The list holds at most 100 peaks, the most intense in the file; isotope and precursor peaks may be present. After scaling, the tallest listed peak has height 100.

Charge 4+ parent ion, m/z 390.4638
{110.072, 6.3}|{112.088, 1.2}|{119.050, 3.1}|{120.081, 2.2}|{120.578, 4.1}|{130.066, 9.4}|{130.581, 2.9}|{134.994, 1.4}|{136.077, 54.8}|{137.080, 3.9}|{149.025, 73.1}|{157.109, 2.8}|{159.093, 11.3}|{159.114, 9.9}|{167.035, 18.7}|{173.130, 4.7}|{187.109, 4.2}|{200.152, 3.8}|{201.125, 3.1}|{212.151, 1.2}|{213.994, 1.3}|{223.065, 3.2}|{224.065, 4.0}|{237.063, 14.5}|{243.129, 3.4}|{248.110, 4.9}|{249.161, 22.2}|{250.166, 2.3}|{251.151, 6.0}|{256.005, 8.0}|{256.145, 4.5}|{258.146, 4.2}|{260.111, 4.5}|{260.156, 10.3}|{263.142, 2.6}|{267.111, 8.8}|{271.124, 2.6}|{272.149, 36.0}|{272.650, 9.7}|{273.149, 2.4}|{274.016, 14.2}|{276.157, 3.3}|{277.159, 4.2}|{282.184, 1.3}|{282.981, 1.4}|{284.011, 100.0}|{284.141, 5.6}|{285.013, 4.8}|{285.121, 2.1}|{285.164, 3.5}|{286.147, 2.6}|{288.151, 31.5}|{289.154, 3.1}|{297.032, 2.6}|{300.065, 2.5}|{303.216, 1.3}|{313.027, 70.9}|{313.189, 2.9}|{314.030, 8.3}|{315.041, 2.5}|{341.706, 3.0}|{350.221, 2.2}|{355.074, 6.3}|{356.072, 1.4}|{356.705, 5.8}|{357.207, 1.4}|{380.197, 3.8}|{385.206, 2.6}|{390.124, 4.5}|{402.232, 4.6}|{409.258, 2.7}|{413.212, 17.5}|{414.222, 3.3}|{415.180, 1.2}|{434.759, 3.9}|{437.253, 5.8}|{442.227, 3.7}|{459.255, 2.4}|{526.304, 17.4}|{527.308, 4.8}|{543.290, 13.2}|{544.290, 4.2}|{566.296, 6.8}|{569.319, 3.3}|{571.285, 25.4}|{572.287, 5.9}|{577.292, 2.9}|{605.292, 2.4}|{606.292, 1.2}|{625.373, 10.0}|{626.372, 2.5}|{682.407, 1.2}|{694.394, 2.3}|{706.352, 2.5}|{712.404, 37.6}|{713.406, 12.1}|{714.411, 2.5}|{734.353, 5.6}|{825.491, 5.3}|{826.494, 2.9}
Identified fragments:
276.16,y2
413.21,y3
526.30,y4
625.37,y5
313.19,y5++
712.40,y6
356.71,y6++
825.49,y7
288.15,b2
385.21,b3
571.29,b4
286.15,b4++
734.35,b5
258.15,y2-H2O
130.07,y2-NH3++
694.39,y6-H2O
271.12,b2-NH3
260.16,a2
543.29,a4
706.35,a5
350.22,VIH internal
380.20,IHE internal
415.18,MPW internal
437.25,SVIH internal
110.07,Imm-H
112.09,Imm-R-NH3
136.08,Imm-Y
159.09,Imm-W
137.08,Imm-Y 13C
289.15,b2 13C
357.21,y6++ 13C
527.31,y4 13C
544.29,a4 13C
572.29,b4 13C
626.37,y5 13C
713.41,y6 13C
714.41,y6 13C2
826.49,y7 13C
Leading candidate: RMPWYLSVIHEK
Confidence in the match: 0.99
Elemental formula: C73H111N19O17S | Monoisotopic mass: 1557.8126 Da | Bond coverage: 9 of 11 | From protein: Coiled-coil domain-containing protein 27 (CCDC27, Q2M243) | Location: 226-237 | Taxon: Homo sapiens | Neutral mass: 1557.826 Da

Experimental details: Source organism: Homo sapiens. Protease: trypsin. Fragmentation used: HCD.